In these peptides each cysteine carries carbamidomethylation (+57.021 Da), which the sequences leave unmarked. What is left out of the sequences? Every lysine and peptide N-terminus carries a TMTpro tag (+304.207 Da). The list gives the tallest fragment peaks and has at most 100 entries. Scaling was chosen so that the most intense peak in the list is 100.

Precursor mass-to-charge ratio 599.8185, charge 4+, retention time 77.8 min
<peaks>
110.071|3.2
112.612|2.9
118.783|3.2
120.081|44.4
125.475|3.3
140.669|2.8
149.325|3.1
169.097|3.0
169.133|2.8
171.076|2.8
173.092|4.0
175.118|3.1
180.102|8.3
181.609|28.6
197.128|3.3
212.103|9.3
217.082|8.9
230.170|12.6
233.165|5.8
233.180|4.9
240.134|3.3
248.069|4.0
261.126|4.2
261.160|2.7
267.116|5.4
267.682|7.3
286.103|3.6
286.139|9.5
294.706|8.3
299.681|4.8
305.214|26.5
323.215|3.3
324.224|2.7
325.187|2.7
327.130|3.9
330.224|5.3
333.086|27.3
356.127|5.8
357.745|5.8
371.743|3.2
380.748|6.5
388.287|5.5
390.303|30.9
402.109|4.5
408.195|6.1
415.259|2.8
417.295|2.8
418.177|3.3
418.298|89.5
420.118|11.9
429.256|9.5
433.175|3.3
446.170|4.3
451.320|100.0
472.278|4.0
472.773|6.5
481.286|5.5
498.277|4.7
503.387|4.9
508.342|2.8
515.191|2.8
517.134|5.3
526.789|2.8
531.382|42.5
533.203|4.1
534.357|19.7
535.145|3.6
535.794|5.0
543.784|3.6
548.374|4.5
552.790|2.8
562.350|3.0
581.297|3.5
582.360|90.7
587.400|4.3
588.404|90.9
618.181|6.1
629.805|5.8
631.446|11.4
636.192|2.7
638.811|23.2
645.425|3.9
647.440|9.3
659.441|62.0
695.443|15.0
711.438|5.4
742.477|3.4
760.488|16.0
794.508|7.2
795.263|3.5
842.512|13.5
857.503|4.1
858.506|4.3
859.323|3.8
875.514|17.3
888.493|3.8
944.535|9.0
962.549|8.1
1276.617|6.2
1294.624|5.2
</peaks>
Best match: IIGATDSCGDLM(ox)FLMK (99%)
Mods: oxidation on M12 | Chemical formula: C92[13C]14H176N20[15N]4O31S3 | Precursor error: +0.1 ppm | Matched intensity: 69% | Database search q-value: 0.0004 | Protein: Chromobox protein homolog 5 (CBX5, P45973) | Neutral mass: 2395.245 Da | Order taken from the database: C8-D10, L11-M12
Peak identities: imm F 120.081, internal-AT 173.092, internal-TD 217.082, internal-FL-CO 233.165, internal-SC 248.069, internal-LM(ox) 261.126, internal-FL 261.160, internal-GDL 286.139, tag ion 305.214, internal-CGD 333.086, a1 390.303, internal-LM(ox)F 408.195, b1 418.298, internal-DSCG 420.118, internal-GDLM(ox) 433.175, internal-CGDL 446.170, y1 451.320, a2 503.387, b2 531.382, y2 582.360, b3 588.404, a4 631.446, b4 659.441, y3 695.443, b5-H2O 742.477, b5 760.488, y4 842.512, b6-H2O 857.503, b6-H2O iso1 858.506, b6 875.514, b7-H2O 944.535, b7 962.549, b10-H2O 1276.617, b10 1294.624

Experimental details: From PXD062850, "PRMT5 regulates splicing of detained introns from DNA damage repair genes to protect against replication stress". Species sampled: Homo sapiens. Recorded for this sample: material: Merkel cell carcinoma cells. Cleavage enzyme: trypsin. Instrument: Orbitrap Eclipse (fragmentation by HCD).